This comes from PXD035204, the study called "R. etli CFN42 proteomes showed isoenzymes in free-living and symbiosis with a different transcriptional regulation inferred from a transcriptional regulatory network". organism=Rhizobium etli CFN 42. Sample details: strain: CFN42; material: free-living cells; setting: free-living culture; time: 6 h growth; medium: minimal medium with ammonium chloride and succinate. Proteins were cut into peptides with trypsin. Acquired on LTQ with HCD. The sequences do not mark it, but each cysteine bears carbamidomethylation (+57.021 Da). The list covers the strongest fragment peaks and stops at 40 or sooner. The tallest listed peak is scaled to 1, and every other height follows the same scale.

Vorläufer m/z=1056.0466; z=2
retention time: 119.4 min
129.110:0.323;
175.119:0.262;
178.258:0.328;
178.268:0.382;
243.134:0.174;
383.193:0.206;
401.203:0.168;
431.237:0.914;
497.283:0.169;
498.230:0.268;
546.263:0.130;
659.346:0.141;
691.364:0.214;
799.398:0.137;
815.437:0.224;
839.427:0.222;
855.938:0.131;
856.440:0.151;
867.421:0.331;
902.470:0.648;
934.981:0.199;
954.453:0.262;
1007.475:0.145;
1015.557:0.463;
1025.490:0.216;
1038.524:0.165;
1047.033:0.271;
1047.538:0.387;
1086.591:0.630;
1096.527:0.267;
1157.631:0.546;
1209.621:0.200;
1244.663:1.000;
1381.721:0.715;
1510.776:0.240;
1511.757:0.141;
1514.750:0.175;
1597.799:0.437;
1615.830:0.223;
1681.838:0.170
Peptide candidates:
1) LESALSEHSAALSGVLDAGGAR 0.99
Chemical formula: C88H147N27O33 | Mass error: +6.2 ppm | Intensity explained: 81% | From protein: Hypothetical conserved protein (RHE_CH02340, Q2K7R6) | Protein positions: 1169-1190 | Organism: Rhizobium etli | Residues whose order the peaks leave open: L1-E2, S3-A4, G14-V15, A18-A21
Peak labels: y1 (175.119); b2 (243.134); b4-H2O (383.193); b4 (401.203); y5 (431.237); y6 (546.263); y7 (659.346); y15²⁺ (691.364); y17²⁺ (799.398); y9 (815.437); a8 (839.427); y18²⁺ (855.938); y18²⁺ M+1 (856.440); b8 (867.421); y10 (902.470); y20²⁺ (934.981); b9 (954.453); b10-H2O (1007.475); y11 (1015.557); b10 (1025.490); parent-H2O²⁺ (1047.033); parent-H2O²⁺ M+1 (1047.538); y12 (1086.591); b11 (1096.527); y13 (1157.631); b12 (1209.621); y14 (1244.663); y15 (1381.721); y16 (1510.776); y17 (1597.799)